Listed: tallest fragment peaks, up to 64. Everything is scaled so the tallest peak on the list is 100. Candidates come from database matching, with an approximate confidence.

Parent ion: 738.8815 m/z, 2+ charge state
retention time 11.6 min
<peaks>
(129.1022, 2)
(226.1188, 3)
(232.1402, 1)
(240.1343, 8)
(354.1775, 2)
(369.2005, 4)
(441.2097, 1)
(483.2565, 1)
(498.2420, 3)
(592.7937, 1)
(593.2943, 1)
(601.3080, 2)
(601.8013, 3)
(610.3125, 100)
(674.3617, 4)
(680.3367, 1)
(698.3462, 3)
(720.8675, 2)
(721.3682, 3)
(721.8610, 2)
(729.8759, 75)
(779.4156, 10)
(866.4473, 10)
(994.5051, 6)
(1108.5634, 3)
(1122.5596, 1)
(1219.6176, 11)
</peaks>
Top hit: EKPQQSPAIEHGR (0.99)
Modifications: none; Chemical formula: C62H101N21O21; Calculated monoisotopic mass: 1475.7481 Da; Bonds covered: 8 of 12; Measured neutral mass: 1475.748 Da
Peak annotations: y2 at 232.14 | y3 at 369.20 | y4 at 498.24 | y7 at 779.42 | y9 at 994.51 | y10 at 1122.56 | y11 at 1219.62 | y11²⁺ at 610.31 | y12²⁺ at 674.36 | b4 at 483.26 | b6 at 698.35 | b10 at 1108.56 | y11-H2O²⁺ at 601.31 | y11-NH3²⁺ at 601.80 | b2-H2O at 240.13 | b6-H2O at 680.34 | parent-H2O²⁺ at 729.88 | PQ internal at 226.12 | PQQ internal at 354.18 | PQQS internal at 441.21

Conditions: Sample details: run type: standard. Ions fragmented via HCD. The peptides are synthetic standards.